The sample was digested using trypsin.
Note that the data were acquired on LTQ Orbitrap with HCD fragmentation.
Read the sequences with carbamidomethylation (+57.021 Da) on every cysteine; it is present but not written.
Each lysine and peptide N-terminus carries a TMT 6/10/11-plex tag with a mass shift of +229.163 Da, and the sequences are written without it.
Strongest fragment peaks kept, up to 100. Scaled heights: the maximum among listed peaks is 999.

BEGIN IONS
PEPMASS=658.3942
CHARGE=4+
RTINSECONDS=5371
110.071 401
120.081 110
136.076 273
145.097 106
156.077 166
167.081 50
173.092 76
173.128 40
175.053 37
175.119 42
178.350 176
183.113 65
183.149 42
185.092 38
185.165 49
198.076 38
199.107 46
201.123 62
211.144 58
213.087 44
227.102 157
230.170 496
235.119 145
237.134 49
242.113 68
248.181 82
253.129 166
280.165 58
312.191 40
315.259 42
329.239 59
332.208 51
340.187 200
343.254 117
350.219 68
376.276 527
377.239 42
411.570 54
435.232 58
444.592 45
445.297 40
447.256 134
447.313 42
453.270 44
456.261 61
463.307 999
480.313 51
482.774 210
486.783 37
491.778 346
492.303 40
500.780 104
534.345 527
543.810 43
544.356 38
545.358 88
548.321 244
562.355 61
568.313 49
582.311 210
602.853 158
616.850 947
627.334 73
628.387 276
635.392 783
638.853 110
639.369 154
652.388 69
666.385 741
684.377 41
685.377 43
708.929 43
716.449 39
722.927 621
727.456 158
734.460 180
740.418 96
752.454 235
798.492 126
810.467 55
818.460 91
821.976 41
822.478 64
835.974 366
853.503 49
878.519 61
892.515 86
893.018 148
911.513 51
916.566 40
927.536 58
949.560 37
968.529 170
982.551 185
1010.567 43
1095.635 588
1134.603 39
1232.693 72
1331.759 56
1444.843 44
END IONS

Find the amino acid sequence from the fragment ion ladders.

The uncharged mass of the precursor at m/z 658.3942 (4+) is 2629.548 Da.

y series, reading in from the C-terminus, initial value water plus a proton (19.018):
y1 376.276: +357.258 = K(+229.16)
y2 463.307: +87.031 = S
y3 534.345: +71.038 = A
y4 635.392: +101.047 = T
y5 734.460: +99.068 = V
End of the y ladder to MH+: 1896.09 = an unread stretch

Beginning at a proton (1.007), read the b ions from the N-terminus:
b1 343.254: +342.247 = L/I with the terminal +229.16
b2 480.313: +137.059 = H
b(n) 810.467: +330.154 = an unread stretch
b(n) 911.513: +101.046 = T
b(n) 982.551: +71.038 = A
b(n) 1095.635: +113.084 = L/I
b(n) 1232.693: +137.058 = H
b(n) 1331.759: +99.066 = V
b(n) 1444.843: +113.084 = L/I

Joining the ladders at b 1444.843 and y 734.460: 452.26 = an unread stretch

Reading, N- to C-terminus: LH<gap 330.154>TALHVL<gap 452.26>VTASK (unresolved stretches are given as masses). L = Leu or Ile.

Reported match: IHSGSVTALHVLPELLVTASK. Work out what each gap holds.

The gap of 330.154 is SGSV, calculated 330.154.
The gap of 452.26 is PELL, calculated 452.263.
The peptide's calculated mass is 2629.557 Da.

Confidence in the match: near certain
Identified fragments:
- 463.31: y2
- 616.85: b10^2
- 635.39: y4
- 666.39: b11^2
- 722.93: b12^2
- 1095.64: b9
- 376.28: y1
- 534.35: y3
- 230.17: whole tag
- 110.07: imm(H)
- 835.97: b14^2
- 491.78: b8^2
- 548.32: b9^2
- 482.77: b8-H2O^2
- 340.19: internal LPE
- 982.55: b8
- 734.46: y5
- 227.10: internal PE
- 893.02: b15^2 iso1
- 447.26: b7-H2O^2
- 343.25: b1
- 145.10: internal TA-CO
- 892.52: b15^2
- 173.09: internal TA
- 1232.69: b10
- 350.22: internal LHV
- 183.11: internal VT-H2O
- 201.12: internal VT
- 456.26: b7^2
- 211.14: internal LP
- 1331.76: b11
- 810.47: b6
- 411.57: b10^3
- 911.51: b7
- 480.31: b2
- 237.13: internal HV
- 199.11: internal PE-CO
- 444.59: b11^3
- 1444.84: b12
- 453.27: internal LPEL
- 183.15: internal LP-CO
- 315.26: a1
- 173.13: internal VT-CO
- 445.30: y2-H2O
- 716.45: y5-H2O